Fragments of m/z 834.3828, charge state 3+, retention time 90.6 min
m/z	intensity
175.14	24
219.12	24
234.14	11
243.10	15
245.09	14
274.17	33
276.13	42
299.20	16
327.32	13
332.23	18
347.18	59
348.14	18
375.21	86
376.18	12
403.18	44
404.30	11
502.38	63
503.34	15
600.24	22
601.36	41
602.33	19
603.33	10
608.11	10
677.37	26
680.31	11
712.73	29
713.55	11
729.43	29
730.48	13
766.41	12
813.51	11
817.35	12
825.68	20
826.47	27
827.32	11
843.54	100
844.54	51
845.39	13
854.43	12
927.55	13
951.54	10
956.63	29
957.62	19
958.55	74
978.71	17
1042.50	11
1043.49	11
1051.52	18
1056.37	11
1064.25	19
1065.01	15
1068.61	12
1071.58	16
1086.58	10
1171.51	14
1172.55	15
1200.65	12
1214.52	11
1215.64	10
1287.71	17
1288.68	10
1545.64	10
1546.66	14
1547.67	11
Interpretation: AM[Oxidation]GVPMM[Dioxidation]GLDYSDEINQVVEVR
Certainty: medium, 75%
Not ruled out: AM[Oxidation]GVPM[Dioxidation]MGLDYSDEINQVVEVR - very low, 15%
Observed mass: 2500.127 Da
Explained peaks under the best match: 175.14 -> y1, 219.12 -> b2, 274.17 -> y2, 276.13 -> b3, 347.18 -> a4, 375.21 -> b4, 376.18 -> b4 13C, 403.18 -> y3, 404.30 -> y3 13C, 502.38 -> y4, 503.34 -> y4 13C, 601.36 -> y5, 602.33 -> y5 13C, 608.11 -> b11++, 729.43 -> y6, 730.48 -> y6 13C, 766.41 -> b7, 826.47 -> y7-NH3, 827.32 -> y7-NH3 13C, 843.54 -> y7, 844.54 -> y7 13C, 956.63 -> y8, 957.62 -> y8 13C, 1051.52 -> b10, 1064.25 -> y18++, 1068.61 -> y9-NH3, 1200.65 -> y10, 1214.52 -> b11, 1287.71 -> y11, 1288.68 -> y11 13C, 1545.64 -> b14

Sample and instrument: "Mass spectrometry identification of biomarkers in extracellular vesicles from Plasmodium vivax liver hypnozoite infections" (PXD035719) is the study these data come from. Experimental condition: material: plasma extracellular vesicles. Digestion enzyme: trypsin. Instrument: Orbitrap Fusion Lumos, HCD. Fragment tolerance: 0.5 m/z.